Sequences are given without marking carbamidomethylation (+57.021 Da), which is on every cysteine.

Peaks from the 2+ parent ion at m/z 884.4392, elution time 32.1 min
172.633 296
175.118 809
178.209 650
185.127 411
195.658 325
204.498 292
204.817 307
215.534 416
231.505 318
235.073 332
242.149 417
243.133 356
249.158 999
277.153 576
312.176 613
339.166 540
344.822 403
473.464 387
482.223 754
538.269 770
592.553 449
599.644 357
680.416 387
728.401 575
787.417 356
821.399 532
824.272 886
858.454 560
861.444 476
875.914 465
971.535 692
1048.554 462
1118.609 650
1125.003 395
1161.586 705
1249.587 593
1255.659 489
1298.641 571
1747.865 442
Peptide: YLEIDNFVVHPEHR (very likely)
Modified residues: none
Precursor error: -5.8 ppm
Cleavages seen: 5 of 13
Measured neutral mass: 1766.864 Da
Order taken from the database: Y1-L2, E3-I4, D5-H10, P11-E12
Fragment assignments:
172.633 296 ?
175.118 809 y1+
178.209 650 ?
185.127 411 ?
195.658 325 ?
204.498 292 ?
204.817 307 ?
215.534 416 ?
231.505 318 ?
235.073 332 ?
242.149 417 ?
243.133 356 ?
249.158 999 a2+
277.153 576 b2+
312.176 613 y2+
339.166 540 ?
344.822 403 ?
473.464 387 ?
482.223 754 ?
538.269 770 y4+
592.553 449 ?
599.644 357 ?
680.416 387 ?
728.401 575 ?
787.417 356 ?
821.399 532 ?
824.272 886 ?
858.454 560 ?
861.444 476 ?
875.914 465 ?
971.535 692 ?
1048.554 462 ?
1118.609 650 ?
1125.003 395 ?
1161.586 705 ?
1249.587 593 y10+
1255.659 489 ?
1298.641 571 ?
1747.865 442 ?
Likely also present: GFDGHHFIAGLASHFR (2+), giving y7+ 787.417, y8+ 858.454, y9+ 971.535, y10+ 1118.609, y11+ 1255.659

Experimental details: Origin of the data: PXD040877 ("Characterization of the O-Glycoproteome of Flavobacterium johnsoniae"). Origin (species): Flavobacterium johnsoniae UW101. Conditions of this sample: strain: UW101; material: soluble fraction; extract: SDS-PAGE gel bands, trypsin digest. The digesting enzyme was trypsin. The instrument used was Orbitrap Fusion Lumos.